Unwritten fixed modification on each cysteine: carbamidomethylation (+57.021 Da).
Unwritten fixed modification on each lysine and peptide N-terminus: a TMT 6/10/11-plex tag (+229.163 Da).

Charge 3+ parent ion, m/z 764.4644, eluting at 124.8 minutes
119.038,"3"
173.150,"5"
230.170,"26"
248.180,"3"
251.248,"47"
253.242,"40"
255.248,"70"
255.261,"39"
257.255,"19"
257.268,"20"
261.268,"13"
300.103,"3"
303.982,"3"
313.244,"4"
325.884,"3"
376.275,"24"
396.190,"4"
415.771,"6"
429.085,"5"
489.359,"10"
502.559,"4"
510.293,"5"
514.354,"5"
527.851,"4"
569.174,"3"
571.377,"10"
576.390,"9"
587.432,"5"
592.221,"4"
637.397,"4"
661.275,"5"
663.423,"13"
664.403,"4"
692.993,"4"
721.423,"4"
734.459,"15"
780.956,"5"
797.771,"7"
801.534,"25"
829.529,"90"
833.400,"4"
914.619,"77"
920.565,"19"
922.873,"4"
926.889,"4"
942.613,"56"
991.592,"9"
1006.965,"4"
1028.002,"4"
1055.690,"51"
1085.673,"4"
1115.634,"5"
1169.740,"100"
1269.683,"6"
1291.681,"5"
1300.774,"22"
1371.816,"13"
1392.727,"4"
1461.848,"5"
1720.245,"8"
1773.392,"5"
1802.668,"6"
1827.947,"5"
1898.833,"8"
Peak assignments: 230.170 = intact tag; 376.275 = y1; 489.359 = y2; 576.390 = y3; 587.432 = b1; 663.423 = y4; 734.459 = y5; 801.534 = a4; 829.529 = b4; 914.619 = a5; 920.565 = y7; 942.613 = b5; 991.592 = y8; 1055.690 = b6; 1169.740 = b7; 1300.774 = b8; 1371.816 = b9
Possible peptides:
* KAGNIINMASVASSIK	99%
Modified residues: only the fixed ones
Calculated mass: 2290.3651 Da
Explained intensity: 56%
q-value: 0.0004
Protein match: Dehydrogenase/reductase SDR family member 6 (A0A3Q2CY95)
Taxon: Cyprinodon variegatus
Precursor neutral mass: 2290.371 Da
Order not shown by the fragments: A2-N4, S10-V11

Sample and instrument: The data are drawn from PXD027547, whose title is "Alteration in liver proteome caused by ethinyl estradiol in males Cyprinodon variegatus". The sample analysed here came from Cyprinodon variegatus. The sample: run type: fraction series; material: liver; sex: male; TMT mix: 5 ethinyl estradiol 100 ng/L pools and 5 solvent control (DMSO) pools; time: 7 days exposure. The protein sample was treated with trypsin for digestion. Data acquired on LTQ Orbitrap Elite.